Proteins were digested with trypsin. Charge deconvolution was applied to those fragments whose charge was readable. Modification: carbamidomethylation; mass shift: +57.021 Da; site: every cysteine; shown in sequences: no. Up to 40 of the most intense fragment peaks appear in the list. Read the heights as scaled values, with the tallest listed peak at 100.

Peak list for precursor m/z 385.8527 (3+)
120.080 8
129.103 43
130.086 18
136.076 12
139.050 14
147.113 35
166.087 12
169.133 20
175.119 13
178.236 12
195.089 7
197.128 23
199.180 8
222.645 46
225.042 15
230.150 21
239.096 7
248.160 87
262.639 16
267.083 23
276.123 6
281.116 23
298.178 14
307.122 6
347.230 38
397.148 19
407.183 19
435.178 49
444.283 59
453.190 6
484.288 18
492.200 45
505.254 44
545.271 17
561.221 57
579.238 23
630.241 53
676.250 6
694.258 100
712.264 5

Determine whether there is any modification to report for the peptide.
None.

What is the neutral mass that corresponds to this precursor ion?
Computed: 1154.536 Da. Method: (m/z − 1.00728) × 3.

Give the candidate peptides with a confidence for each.
EWHGSDPVTK (confidence 0.99)

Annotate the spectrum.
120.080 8 n/a
129.103 43 y1-18
130.086 18 y1-17
136.076 12 n/a
139.050 14 n/a
147.113 35 y1
166.087 12 n/a
169.133 20 int PV-28
175.119 13 n/a
178.236 12 n/a
195.089 7 int HG
197.128 23 int PV
199.180 8 n/a
222.645 46 y4^2
225.042 15 n/a
230.150 21 y2-18
239.096 7 n/a
248.160 87 y2
262.639 16 n/a
267.083 23 n/a
276.123 6 n/a
281.116 23 n/a
298.178 14 int PVT
307.122 6 n/a
347.230 38 y3
397.148 19 int HGSD
407.183 19 n/a
435.178 49 b3-18
444.283 59 y4
453.190 6 b3
484.288 18 n/a
492.200 45 b4-18
505.254 44 n/a
545.271 17 n/a
561.221 57 n/a
579.238 23 b5-18
630.241 53 n/a
676.250 6 n/a
694.258 100 b6-18
712.264 5 b6

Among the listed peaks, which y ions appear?
y1, y2, y3 and y4.

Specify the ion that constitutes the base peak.
Assignment for m/z 694.258: b6-18, i.e. the first 6 residues (EWHGSD), charge 1+ after loss of water.

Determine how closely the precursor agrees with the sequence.
Taking 385.8525 as the calculated m/z, the error equals +0.5 ppm.

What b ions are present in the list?
b3 and b6.